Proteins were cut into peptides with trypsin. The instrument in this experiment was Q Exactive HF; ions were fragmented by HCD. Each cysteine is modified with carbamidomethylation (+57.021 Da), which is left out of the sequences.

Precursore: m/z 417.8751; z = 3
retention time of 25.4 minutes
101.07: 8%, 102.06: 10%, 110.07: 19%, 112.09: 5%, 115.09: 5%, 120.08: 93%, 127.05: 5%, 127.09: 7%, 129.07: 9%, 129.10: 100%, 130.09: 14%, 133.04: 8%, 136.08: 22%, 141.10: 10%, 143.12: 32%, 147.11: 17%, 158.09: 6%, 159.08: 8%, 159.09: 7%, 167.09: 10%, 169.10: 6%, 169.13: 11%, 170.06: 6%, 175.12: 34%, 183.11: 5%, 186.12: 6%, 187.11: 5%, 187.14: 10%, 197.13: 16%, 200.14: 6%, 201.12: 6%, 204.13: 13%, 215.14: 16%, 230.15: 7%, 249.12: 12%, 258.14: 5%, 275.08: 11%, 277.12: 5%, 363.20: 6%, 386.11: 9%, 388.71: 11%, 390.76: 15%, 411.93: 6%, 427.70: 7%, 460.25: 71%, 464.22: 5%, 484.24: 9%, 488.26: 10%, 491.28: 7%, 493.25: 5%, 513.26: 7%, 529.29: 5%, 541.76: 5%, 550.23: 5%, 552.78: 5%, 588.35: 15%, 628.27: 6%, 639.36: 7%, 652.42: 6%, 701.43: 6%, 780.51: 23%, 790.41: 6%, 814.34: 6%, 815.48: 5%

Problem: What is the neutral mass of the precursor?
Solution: Result 1250.603 Da; calc: (m/z − 1.00728) × 3.

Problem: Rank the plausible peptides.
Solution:
1. FECNLKPSTR | high

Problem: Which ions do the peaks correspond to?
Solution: 102.06 is imm E; 112.09 is imm R-NH3; 120.08 is imm F; 133.04 is imm C(cam); 158.09 is y1-NH3; 175.12 is y1; 249.12 is a2; 277.12 is b2; 363.20 is y3; 460.25 is y4; 488.26 is y8^2; 552.78 is y9^2; 588.35 is y5; 701.43 is y6; 815.48 is y7

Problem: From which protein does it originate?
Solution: L-threonine 3-dehydrogenase, mitochondrial (TDH, A0A9L0R4A6), residues 253 to 262.

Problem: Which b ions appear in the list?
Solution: b2.

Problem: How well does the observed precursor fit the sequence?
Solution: The m/z should be 417.8765 in theory, so the error is -3.4 ppm.

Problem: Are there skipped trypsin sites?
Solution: None.